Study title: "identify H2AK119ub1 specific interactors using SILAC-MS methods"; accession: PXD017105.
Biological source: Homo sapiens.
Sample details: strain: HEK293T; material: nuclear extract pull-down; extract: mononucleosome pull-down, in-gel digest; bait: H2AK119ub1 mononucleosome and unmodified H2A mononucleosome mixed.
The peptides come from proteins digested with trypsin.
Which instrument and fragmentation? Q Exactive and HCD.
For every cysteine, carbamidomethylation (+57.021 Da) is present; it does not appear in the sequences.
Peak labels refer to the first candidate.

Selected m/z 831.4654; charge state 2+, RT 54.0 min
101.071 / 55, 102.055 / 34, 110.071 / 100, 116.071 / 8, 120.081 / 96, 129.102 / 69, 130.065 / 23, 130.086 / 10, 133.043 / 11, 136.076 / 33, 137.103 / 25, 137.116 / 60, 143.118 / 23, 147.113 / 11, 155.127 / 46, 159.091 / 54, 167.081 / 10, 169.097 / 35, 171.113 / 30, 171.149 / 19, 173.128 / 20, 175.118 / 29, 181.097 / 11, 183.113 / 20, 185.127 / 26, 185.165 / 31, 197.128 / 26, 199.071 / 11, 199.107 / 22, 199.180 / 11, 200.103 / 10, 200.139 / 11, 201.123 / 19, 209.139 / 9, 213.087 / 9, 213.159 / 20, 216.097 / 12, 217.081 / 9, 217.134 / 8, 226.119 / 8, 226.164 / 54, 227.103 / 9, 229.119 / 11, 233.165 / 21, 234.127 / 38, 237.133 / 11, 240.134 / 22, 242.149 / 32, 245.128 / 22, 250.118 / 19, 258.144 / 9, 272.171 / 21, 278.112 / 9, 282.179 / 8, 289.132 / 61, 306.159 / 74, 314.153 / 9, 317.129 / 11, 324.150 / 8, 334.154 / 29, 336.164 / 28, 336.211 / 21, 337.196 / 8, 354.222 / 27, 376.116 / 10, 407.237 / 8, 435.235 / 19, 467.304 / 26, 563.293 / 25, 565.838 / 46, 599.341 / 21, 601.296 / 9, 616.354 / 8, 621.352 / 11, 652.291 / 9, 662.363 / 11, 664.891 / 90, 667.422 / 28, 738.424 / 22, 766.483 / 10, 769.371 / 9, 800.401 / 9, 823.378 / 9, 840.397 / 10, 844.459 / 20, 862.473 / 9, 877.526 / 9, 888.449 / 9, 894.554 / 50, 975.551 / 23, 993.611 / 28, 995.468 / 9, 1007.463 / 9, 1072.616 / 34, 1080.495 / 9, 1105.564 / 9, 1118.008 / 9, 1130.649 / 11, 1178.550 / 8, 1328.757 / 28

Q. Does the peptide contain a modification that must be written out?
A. Yes, it has a heavy SILAC label on K14.

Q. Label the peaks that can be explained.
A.
Imm-Q	101.071
Imm-H	110.071
Imm-F	120.081
y1-H2O	137.116
y1	155.127
Imm-W	159.091
y2-NH3	209.139
y2	226.164
a2	306.159
b2	334.154
internal PTH	336.164
y3-H2O	336.211
y3-NH3	337.196
y3	354.222
internal PTHV	435.235
y4	467.304
internal PTHVQ	563.293
y10++	565.838
y11++	616.354
internal PTHVQV	662.363
y12++	664.891
y6	667.422
y13++	738.424
y7	766.483
y8-NH3	877.526
y8	894.554
y9	993.611
y12	1328.757

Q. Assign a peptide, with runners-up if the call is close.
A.
* WFPTHVQVTVLQAK(+8) 99%

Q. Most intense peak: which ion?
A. mz=110.071; ion=Imm-H; description=the immonium ion of histidine

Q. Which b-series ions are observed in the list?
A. b2.